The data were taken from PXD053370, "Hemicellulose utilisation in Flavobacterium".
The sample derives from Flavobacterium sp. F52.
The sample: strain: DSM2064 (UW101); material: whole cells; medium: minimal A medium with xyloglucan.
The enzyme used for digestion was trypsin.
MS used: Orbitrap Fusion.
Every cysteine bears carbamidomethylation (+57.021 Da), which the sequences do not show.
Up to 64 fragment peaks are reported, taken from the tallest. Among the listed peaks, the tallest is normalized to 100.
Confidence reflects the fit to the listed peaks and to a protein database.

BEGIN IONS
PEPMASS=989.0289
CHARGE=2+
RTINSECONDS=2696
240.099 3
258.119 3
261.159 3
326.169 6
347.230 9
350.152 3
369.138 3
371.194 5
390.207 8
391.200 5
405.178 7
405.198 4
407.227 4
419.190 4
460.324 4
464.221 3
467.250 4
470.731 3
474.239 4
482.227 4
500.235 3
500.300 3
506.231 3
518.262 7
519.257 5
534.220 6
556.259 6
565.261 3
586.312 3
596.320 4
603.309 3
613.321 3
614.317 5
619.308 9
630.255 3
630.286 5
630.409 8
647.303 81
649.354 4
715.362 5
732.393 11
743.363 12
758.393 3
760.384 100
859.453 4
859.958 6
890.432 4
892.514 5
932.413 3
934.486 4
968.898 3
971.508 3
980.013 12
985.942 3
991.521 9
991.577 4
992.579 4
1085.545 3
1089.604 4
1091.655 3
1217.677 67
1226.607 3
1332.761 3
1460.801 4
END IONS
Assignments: 261.16 b2 | 326.17 PEV internal | 347.23 y3 | 371.19 QEI internal | 390.21 b3 | 405.18 FEQ internal | 419.19 VFDG internal | 500.24 EQEI internal | 518.26 b4 | 534.22 FEQE internal | 619.31 a5 | 630.29 b5-NH3 | 630.41 y6 | 647.30 b5 | 732.39 a6 | 743.36 b6-NH3 | 760.38 b6 | 892.51 y8 | 980.01 precursor-H2O(2+) | 991.58 y9 | 992.58 y9 isotope | 1085.55 b9 | 1217.68 y11
Possible identities:
  LFEQEIPEVFDGLITVK | 65%
  LFEQEIPEVFDGLISIK | 25%
Another sequence also explains some of the peaks.